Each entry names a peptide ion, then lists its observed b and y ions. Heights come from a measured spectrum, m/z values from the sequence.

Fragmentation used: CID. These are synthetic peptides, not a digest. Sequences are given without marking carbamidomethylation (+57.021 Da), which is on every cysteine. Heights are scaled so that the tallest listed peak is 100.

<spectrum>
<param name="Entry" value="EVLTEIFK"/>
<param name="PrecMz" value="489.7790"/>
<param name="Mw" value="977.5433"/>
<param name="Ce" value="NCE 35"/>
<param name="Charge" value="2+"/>
<m_z>832.45 750.44 685.38 637.36 536.31 443.25 425.26 407.27 375.72 342.20 319.18 294.18 229.12 147.11</m_z>
<I>3 36 5 74 100 2 52 64 54 3 2 63 9 5</I>
<label>"b7" "y6" "b6" "y5" "y4" "b4" "y7 2+" "y3" "y6 2+" "b3" "y5 2+" "y2" "b2" "y1"</label>
</spectrum>

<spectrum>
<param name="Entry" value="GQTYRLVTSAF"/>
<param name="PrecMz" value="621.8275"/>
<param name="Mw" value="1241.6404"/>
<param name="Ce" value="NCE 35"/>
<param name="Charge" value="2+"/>
<m_z>1077.57 1057.57 1006.53 956.52 919.50 818.45 793.46 719.38 637.36 606.30 593.32 539.29 529.29 524.27 503.77 460.25 450.20 425.20 409.73 324.16 287.14 237.12 186.09</m_z>
<I>20 11 25 6 46 100 4 12 3 9 10 88 7 7 16 2 1 45 1 11 2 16 1</I>
<label>"b10" "y9" "b9" "y8" "b8" "b7" "y7" "b6" "y6" "b5" "y10 2+" "b10 2+" "y9 2+" "y5" "b9 2+" "b8 2+" "b4" "y4" "b7 2+" "y3" "b3" "y2" "b2"</label>
</spectrum>

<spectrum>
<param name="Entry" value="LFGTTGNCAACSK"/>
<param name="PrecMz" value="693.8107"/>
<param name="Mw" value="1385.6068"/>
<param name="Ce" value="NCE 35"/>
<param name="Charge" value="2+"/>
<m_z>1273.53 1240.51 1153.48 1126.46 1069.44 993.45 968.39 922.41 867.34 851.37 810.32 637.27 577.30 563.73 536.25 535.22 520.28 484.70 465.21 419.23 394.18 318.18 261.16 234.14</m_z>
<I>1 14 9 100 19 88 83 6 93 2 26 42 2 56 22 7 9 21 35 11 94 11 20 14</I>
<label>"y12" "b12" "b11" "y11" "y10" "b10" "y9" "b9" "y8" "b8" "y7" "y12 2+" "b6" "y11 2+" "y5" "y10 2+" "b5" "y9 2+" "y4" "b4" "y3" "b3" "b2" "y2"</label>
</spectrum>

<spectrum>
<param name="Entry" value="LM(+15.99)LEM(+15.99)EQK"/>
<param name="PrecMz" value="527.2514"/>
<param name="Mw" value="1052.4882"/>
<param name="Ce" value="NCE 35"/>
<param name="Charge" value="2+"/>
<m_z>940.41 907.39 793.38 779.33 680.29 650.29 551.25 503.25 470.71 404.21 397.19 374.21 275.17 261.13</m_z>
<I>3 9 100 6 20 2 8 5 18 3 1 8 4 23</I>
<label>"y7" "b7" "y6" "b6" "y5" "b5" "y4" "b4" "y7 2+" "y3" "y6 2+" "b3" "y2" "b2"</label>
</spectrum>